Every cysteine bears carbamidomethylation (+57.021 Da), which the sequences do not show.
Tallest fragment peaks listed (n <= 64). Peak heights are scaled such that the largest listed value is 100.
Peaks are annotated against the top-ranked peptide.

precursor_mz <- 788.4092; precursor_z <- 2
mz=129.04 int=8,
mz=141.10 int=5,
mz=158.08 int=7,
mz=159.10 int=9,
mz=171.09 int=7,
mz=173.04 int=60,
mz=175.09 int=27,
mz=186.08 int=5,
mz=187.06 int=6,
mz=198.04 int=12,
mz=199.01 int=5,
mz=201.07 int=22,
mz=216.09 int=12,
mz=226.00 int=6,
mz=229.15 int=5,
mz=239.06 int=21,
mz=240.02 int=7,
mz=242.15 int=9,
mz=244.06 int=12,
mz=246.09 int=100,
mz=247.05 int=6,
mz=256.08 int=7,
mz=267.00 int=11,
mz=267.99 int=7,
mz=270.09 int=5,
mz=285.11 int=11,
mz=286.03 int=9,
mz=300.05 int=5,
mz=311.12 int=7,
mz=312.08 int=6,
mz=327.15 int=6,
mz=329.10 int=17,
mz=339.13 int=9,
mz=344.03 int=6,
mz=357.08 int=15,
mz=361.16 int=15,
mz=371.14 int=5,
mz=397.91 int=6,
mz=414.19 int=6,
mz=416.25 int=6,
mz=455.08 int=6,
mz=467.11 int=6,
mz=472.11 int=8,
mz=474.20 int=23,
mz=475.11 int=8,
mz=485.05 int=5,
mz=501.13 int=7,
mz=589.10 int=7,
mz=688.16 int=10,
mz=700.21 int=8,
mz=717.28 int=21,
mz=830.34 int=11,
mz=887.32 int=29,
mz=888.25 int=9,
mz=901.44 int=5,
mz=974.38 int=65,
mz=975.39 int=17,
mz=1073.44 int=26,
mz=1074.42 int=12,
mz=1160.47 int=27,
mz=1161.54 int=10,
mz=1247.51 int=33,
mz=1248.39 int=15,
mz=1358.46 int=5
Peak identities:
y2	246.09
y9	974.38
a2	173.04
y12	1247.51
y8	887.32
y11	1160.47
y1	175.09
y10	1073.44
y4	474.20
b2	201.07
y6	717.28
b3	329.10
y9 isotope	975.39
y12 isotope	1248.39
y3	361.16
y10 isotope	1074.42
y7	830.34
y13^2+	688.16
y11 isotope	1161.54
y8 isotope	888.25
y6-17	700.21
y5	589.10
b3-18	311.12
y1-17	158.08
b4	416.25
y3-17	344.03
b5-18	485.05
y2-17	229.15
Putative peptide: SLQSSVSGIQDIDAR
ID confidence: confident
Formula: C64H110N20O26; Monoisotopic mass: 1574.7900 Da; Mass error: +8.8 ppm; Matched intensity: 68%; Measured neutral mass: 1574.804 Da; Cleavage: one end was not made by the enzyme

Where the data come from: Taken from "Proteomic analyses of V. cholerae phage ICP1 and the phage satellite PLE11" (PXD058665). The study covers Vibrio cholerae O1 biovar El Tor str. N16961 and Vibrio phage ICP1_2006_E. Conditions of this sample: strain: ICP1_2006_Dha_E deltaCRISPR deltacas2-3; material: purified ICP1 virions; genotype: PLE-negative host; treatment: infection with ICP1_2006_Dha_E deltaCRISPR deltacas2-3 at MOI 2.5. Proteins were proteolysed with trypsin. Instrument: Orbitrap Fusion Lumos; fragmentation: HCD. Fragment m/z values are accurate only to about 0.5.